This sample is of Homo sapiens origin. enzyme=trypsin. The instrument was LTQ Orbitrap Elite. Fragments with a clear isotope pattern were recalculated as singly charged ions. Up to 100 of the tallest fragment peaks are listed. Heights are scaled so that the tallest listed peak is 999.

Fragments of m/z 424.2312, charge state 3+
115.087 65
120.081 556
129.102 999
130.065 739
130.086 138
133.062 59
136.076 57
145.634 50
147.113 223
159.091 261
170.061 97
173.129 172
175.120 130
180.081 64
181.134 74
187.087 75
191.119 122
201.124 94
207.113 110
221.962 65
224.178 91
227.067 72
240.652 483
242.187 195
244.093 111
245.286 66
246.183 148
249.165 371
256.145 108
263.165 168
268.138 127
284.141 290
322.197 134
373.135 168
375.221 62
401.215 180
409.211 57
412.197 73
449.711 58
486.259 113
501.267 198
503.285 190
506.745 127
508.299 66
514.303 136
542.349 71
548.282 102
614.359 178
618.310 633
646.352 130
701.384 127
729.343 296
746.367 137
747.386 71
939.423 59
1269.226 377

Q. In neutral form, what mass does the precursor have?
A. With 1.00728 as the proton mass, (m/z − 1.00728) × 3 = 1269.672 Da.

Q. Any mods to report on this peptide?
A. No reportable modification.

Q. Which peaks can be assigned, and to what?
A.
129.10,y1-H2O+
130.09,y1-NH3+
147.11,y1+
159.09,Imm-W
224.18,b2-H2O+
242.19,b2+
246.18,y2+
263.17,b4++
373.14,DQE internal
375.22,y3+
412.20,PWQ internal
486.26,y4-NH3+
503.29,y4+
506.75,y8-NH3++
508.30,b4-NH3+
618.31,y5+
729.34,y6-NH3+
746.37,y6+

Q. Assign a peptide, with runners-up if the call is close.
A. KLPWQDQEVK
Match confidence: 0.99
Could also be: n/a

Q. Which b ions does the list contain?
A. b2 and b4.

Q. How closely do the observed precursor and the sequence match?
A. Using the theoretical m/z of 424.2312, one obtains an error of 0.0 ppm.

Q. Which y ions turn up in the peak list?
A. y1, y2, y3, y4, y5 and y6.

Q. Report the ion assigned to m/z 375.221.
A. m/z 375.221, ion y3+, the last 3 residues (EVK), charge 1+.